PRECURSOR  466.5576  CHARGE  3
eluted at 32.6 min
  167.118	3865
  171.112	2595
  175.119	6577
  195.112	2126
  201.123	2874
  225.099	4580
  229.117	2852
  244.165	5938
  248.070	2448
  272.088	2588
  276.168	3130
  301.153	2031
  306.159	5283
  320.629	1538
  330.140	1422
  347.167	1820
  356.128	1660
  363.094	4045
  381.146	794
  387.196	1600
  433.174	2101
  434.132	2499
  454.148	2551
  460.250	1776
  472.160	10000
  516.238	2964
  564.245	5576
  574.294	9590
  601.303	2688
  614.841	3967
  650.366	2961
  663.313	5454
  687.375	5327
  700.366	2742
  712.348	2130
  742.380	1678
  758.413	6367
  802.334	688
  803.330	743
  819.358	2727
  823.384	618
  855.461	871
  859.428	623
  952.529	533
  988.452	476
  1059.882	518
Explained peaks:
- y(3), 347.167
- y(4), 460.250
- y(5), 574.294
- y(6), 687.375
- y(7), 758.413
- b(2), 225.099
- b(4), 472.160
- b(6)++, 320.629
- y(3)-NH3, 330.140
- b(4)-H2O, 454.148
Rank 1: SHSC[Carbamidomethyl]PAALNIRDG - confident
Modified residues: carbamidomethylation on C4
Molecular formula: C56H92N20O20S
Theoretical neutral mass: 1396.6517 Da
Bond coverage: 7 of 12
Protein match: Vitamin K-dependent protein S isoform X1 (LOC106612582, A0A1S3SYC9)
Residues: 415-427
Specificity: one end was not made by the enzyme
Order taken from the database: S1-H2, S3-C4, P5-A6, R11-G13

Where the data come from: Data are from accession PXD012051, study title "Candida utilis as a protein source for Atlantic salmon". In terms of species, the sample is from Salmo salar. Recorded for this sample: material: blood plasma. Protease used: trypsin. The mass spectrometer was Q Exactive.